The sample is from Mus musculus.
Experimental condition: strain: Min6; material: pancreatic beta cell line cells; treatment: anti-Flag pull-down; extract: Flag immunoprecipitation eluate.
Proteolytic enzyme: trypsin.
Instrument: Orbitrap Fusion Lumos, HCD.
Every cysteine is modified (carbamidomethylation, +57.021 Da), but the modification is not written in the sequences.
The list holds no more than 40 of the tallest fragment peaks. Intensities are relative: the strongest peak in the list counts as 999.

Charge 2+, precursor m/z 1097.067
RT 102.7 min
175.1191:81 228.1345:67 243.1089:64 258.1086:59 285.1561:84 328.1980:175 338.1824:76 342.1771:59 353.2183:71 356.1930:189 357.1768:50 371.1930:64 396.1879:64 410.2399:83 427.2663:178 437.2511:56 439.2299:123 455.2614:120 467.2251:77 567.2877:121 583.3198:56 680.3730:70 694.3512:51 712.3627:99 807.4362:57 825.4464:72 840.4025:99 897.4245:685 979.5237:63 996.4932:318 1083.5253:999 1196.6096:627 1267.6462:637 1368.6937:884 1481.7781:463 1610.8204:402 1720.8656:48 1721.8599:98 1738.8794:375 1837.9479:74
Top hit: GLGGAVQELTALSVGCIQTYR
Confidence in the match: 0.99
Alternative assignments: nothing close
Modifications: only the fixed ones
Chemical formula: C94H157N27O31S
Monoisotopic mass: 2192.1260 Da
Share of listed intensity explained: 95%
Backbone bonds with an ion: 18 of 20
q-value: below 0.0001
Protein: BLOC-1-related complex subunit 6 (Borcs6, Q9D6W8)
Observed mass: 2192.119 Da
Order not shown by the fragments: G1-G3
Interpreted peaks:
y1: 175.1191
b3: 228.1345
internal QE: 258.1086
b4: 285.1561
a5: 328.1980
y2: 338.1824
b5: 356.1930
internal VQE: 357.1768
internal QEL: 371.1930
a6: 427.2663
b6-H2O: 437.2511
y3: 439.2299
b6: 455.2614
y4: 567.2877
b7: 583.3198
y5: 680.3730
b8-H2O: 694.3512
b8: 712.3627
b9-H2O: 807.4362
b9: 825.4464
y6: 840.4025
y7: 897.4245
b11-H2O: 979.5237
y8: 996.4932
y9: 1083.5253
y10: 1196.6096
y11: 1267.6462
y12: 1368.6937
y13: 1481.7781
y14: 1610.8204
y15-H2O: 1720.8656
y15-NH3: 1721.8599
y15: 1738.8794
y16: 1837.9479